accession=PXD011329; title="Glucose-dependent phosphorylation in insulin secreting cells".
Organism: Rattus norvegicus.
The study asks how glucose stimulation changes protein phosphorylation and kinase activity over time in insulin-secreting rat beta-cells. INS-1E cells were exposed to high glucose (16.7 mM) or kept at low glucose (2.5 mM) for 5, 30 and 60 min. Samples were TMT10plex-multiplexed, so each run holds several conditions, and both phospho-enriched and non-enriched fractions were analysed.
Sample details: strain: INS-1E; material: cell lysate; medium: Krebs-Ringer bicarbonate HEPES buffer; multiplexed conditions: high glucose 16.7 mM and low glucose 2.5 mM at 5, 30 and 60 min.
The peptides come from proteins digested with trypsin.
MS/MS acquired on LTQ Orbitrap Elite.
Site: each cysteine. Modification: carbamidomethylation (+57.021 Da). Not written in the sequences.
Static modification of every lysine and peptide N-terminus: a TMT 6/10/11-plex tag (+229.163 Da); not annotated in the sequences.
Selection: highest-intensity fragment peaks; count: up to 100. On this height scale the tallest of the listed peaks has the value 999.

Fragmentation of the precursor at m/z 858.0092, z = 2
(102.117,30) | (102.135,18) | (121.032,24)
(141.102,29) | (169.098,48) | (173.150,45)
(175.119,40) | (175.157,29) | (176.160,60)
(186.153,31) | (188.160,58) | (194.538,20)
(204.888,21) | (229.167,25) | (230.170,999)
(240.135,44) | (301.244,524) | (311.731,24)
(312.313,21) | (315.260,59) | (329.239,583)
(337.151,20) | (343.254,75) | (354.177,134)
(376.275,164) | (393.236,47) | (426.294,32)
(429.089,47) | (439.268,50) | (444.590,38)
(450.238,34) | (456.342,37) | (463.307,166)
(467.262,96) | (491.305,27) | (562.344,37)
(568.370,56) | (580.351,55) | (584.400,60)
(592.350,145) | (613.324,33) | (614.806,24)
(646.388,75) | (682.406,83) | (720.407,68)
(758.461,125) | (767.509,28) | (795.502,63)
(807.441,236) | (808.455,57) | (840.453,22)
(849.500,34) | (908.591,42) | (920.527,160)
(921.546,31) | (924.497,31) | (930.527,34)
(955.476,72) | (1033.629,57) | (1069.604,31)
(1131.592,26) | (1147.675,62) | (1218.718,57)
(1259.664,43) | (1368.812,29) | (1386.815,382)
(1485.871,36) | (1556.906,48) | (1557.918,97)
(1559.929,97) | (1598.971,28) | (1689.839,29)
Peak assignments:
- y1, 376.275
- y2, 463.307
- y3, 592.350
- y4, 720.407
- y5, 807.441
- y6, 920.527
- y7, 1033.629
- b1, 329.239
- b2, 426.294
- b4, 568.370
- b5, 682.406
- b6, 795.502
- b7, 908.591
- a1, 301.244
- precursor-NH3++, 849.500
- int(PAA), 240.135
- int(PAAN), 354.177
- int(PAANI), 467.262
- intact tag, 230.170
Best candidate: VPAANILSQESK, probability 0.99
Monoisotopic mass: 1714.0031 Da
Error: +0.4 ppm
Share of listed intensity explained: 59%
Taxon: Rattus norvegicus
Measured neutral mass: 1714.004 Da